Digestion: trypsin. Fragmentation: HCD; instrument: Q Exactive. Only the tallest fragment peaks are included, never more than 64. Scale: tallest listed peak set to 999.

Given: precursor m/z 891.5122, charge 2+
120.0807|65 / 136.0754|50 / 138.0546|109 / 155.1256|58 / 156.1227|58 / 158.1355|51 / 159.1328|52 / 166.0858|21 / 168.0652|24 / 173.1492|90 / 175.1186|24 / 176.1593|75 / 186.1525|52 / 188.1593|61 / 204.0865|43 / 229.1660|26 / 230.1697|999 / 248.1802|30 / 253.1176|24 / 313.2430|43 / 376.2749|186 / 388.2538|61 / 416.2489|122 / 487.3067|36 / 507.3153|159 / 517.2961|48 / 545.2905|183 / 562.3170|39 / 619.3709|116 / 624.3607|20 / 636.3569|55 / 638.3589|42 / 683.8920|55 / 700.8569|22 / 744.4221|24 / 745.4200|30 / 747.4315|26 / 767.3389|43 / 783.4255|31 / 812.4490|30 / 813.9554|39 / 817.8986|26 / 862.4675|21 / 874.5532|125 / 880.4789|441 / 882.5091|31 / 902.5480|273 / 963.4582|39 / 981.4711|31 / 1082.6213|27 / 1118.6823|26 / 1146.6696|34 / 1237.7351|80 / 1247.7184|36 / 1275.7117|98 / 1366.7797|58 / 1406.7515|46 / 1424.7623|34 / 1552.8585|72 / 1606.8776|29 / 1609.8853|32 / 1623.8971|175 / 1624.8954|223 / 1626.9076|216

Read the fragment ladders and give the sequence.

With m/z 891.5122 and charge 2+, the precursor has a neutral mass of 1781.010 Da.

The y ladder begins at 19.018 (water plus a proton) and is read from the C-terminus:
y1 376.2749: +357.2571 = K(+229.16)
y2 507.3153: +131.0404 = M
y3 636.3569: +129.0416 = E
y4 783.4255: +147.0686 = F
y5 880.4789: +97.0534 = P
y6 1237.7351: +357.2562 = K(+229.16)
y7 1366.7797: +129.0446 = E
Step from the final y ion to the whole peptide (MH+): 415.24 = W with the terminal +229.16

From the N-terminus, the b series, with one proton (1.007) as its origin:
b1 416.2489: +415.2416 = W with the terminal +229.16
b2 545.2905: +129.0416 = E
b3 902.5480: +357.2575 = K(+229.16)
b5 1146.6696: +244.1216 = a gap, perhaps F + P, or L/I + M
b6 1275.7117: +129.0421 = E
b7 1406.7515: +131.0398 = M
Step from the final b ion to the whole peptide (MH+ - H2O): 357.26 = K(+229.16)

So the match is [+229.1629]-WEK[+229.1629]PFEMK[+229.1629], and its mass works out to 1781.015 Da.

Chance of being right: 99%
Identified fragments:
y1 376.2749
y2 507.3153
y3 636.3569
y4 783.4255
y5 880.4789
y6 1237.7351
y6++ 619.3709
y7 1366.7797
y7++ 683.8920
b1 416.2489
b2 545.2905
b3 902.5480
b5 1146.6696
b6 1275.7117
b6++ 638.3589
b7 1406.7515
y5-H2O 862.4675
a1 388.2538
a2 517.2961
a3 874.5532
a6 1247.7184
p-H2O++ 882.5091
int(EK[+229.1629]) 487.3067
immonium F 120.0807
whole tag 230.1697